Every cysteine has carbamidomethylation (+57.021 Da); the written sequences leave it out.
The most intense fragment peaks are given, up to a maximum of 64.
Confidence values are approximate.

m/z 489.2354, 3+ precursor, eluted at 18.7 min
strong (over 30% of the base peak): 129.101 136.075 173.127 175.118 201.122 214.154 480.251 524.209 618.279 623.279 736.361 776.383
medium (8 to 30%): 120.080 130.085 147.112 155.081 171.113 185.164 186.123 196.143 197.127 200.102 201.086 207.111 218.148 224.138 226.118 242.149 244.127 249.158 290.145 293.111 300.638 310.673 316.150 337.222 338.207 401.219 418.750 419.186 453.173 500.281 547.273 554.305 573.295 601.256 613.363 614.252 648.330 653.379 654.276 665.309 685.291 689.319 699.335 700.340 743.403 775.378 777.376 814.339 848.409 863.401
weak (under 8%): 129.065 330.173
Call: GKLGEYEAQAEDR 0.99
Molecular formula: C61H96N18O24
Mass error: -0.1 ppm
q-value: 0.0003
Protein's organism: Caenorhabditis elegans
Order not fixed by the main ion series: G1-K2, L3-Y6, Q9-A10
Interpreted peaks:
136.075 imm(Y)
175.118 y1
186.123 b2
290.145 y2
300.638 y5-H2O(2+)
419.186 y3
601.256 y5-NH3
618.279 y5
648.330 b6
689.319 y6
777.376 b7
848.409 b8

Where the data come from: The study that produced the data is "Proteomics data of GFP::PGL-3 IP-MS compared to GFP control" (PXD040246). Derived from Caenorhabditis elegans. Embryo extracts incubated with GFP-Trap beads, washed, boiled in SDS buffer, SDS-PAGE and in-gel digestion; nanoLC (C18, 73-min gradient) on Orbitrap Exploris 480 with FAIMS Pro (CV -45/-65), DDA, label-free quantification. Recorded for this sample: material: embryos; treatment: heat stress (26 °C); extract: GFP-Trap immunoprecipitation. Protein digestion was performed with trypsin. Note that the data were acquired on Orbitrap Exploris 480 with HCD fragmentation.